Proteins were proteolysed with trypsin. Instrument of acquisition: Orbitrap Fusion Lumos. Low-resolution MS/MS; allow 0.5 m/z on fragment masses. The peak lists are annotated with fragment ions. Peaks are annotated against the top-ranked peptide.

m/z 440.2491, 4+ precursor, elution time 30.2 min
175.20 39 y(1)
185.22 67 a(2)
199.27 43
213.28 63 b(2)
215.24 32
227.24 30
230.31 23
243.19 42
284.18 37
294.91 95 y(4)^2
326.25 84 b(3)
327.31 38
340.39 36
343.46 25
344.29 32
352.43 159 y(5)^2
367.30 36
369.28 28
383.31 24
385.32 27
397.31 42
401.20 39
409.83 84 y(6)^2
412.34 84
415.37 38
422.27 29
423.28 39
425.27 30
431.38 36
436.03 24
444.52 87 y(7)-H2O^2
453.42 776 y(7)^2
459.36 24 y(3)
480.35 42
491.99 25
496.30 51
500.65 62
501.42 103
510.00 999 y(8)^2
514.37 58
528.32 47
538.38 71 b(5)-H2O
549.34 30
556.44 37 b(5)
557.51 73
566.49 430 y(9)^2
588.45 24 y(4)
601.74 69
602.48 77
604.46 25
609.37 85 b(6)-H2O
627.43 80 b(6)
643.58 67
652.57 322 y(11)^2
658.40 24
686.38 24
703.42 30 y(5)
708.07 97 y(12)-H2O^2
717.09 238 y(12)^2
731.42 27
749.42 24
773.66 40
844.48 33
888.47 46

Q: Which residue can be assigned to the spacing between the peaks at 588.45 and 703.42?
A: For a gap of 114.97, the match is aspartate (D), with residue mass 115.03.

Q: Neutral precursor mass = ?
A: M = (m/z − 1.00728) × 4 = 1756.967 Da.

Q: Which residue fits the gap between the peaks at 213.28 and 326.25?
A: Spacing 112.97 -> leucine or isoleucine (L/I), residue mass 113.08.

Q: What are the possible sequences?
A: VIIETALLSDDEKRR - 99%

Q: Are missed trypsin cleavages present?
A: Total missed: 2 (after K13 and R14).

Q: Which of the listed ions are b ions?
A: b2, b3, b5 and b6.

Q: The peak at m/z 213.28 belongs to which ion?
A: The signal at m/z 213.28 corresponds to b(2), namely the first 2 residues (VI), charge 1+.

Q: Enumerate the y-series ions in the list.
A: y1, y3, y4, y5, y6, y7, y8, y9, y11 and y12.